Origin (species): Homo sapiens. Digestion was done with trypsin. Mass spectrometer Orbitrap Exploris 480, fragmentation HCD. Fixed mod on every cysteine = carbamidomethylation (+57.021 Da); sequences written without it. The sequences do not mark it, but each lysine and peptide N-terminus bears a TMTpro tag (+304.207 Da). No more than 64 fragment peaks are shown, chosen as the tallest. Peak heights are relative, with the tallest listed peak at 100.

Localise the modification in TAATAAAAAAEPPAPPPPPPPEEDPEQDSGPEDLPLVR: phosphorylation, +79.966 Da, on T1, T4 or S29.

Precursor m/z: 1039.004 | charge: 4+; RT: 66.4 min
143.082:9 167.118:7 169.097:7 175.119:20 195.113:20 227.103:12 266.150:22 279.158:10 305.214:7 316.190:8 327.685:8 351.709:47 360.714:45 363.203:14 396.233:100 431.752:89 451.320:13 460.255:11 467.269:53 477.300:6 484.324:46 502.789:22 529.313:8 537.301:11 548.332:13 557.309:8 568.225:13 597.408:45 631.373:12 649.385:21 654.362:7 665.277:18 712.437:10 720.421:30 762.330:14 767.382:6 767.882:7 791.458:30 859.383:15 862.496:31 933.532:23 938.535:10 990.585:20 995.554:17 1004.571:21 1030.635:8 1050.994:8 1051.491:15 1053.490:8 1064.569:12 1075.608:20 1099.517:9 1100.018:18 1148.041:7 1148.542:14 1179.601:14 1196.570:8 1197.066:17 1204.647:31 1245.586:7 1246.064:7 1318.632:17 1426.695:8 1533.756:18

S29 accounts for b5 at 720.421, b7 at 862.496 and b11 at 1204.647, which T4 cannot do. For b5 at 720.421, b7 at 862.496 and b11 at 1204.647, S29 gives a match and placement on T1 gives none. S29 is the modified position, so the peptide reads TAATAAAAAAEPPAPPPPPPPEEDPEQDS(ph)GPEDLPLVR.

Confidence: 99%
Peaks accounted for: y1 175.119, int PPA 266.150, cleaved tag 305.214, int PPAP 363.203, int PPAPP 460.255, b2 477.300, y4 484.324, b3 548.332, int PPAPPP 557.309, int PPEED 568.225, y5 597.408, b4-H2O 631.373, b4 649.385, int PPPEED 665.277, y6 712.437, b5 720.421, y14-H3PO4++ 767.382, y14-H3PO4++ M+1 767.882, b6 791.458, b7 862.496, b8 933.532, y8 938.535, y9 995.554, b9 1004.571, y19-H3PO4++ 1050.994, y19-H3PO4++ M+1 1051.491, y10-H3PO4 1064.569, b10 1075.608, y20-H3PO4++ 1099.517, y20-H3PO4++ M+1 1100.018, y21-H3PO4++ 1148.041, y21-H3PO4++ M+1 1148.542, y11-H3PO4 1179.601, y22-H3PO4++ 1196.570, y22-H3PO4++ M+1 1197.066, b11 1204.647, y14-H3PO4 1533.756